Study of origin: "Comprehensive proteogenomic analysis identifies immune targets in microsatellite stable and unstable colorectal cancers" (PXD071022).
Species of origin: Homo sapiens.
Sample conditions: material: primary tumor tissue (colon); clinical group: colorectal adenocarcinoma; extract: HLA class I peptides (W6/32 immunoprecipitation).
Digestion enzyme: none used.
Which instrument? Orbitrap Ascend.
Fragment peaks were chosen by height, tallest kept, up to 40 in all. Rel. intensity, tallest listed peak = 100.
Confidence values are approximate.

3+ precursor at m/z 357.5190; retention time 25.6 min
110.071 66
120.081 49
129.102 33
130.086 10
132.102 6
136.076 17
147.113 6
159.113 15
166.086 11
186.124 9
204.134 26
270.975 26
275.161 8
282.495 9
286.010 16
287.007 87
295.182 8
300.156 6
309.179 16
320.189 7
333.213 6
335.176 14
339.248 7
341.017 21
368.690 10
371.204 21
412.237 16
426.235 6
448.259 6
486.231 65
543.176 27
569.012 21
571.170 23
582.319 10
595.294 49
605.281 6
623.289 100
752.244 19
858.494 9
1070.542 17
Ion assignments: 110.071 [H immonium], 120.081 [b(2)-NH3²⁺], 129.102 [y(1)-H2O], 130.086 [y(1)-NH3], 147.113 [y(1)], 186.124 [y(2)-H2O], 204.134 [y(2)], 335.176 [y(3)], 368.690 [b(6)²⁺], 371.204 [b(3)], 448.259 [y(4)], 486.231 [b(4)], 595.294 [a(5)], 605.281 [b(5)-H2O], 623.289 [b(5)], 1070.542 [precursor]
Ranked matches:
* RVDDHLMGK (confidence 0.99)
Modifications: none
Chemical formula: C44H75N15O14S
Precursor error: +1.2 ppm
Backbone bonds with an ion: 6 of 8
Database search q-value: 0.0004
Taxon: Homo sapiens
Observed mass: 1069.535 Da
Order taken from the database: R1-D3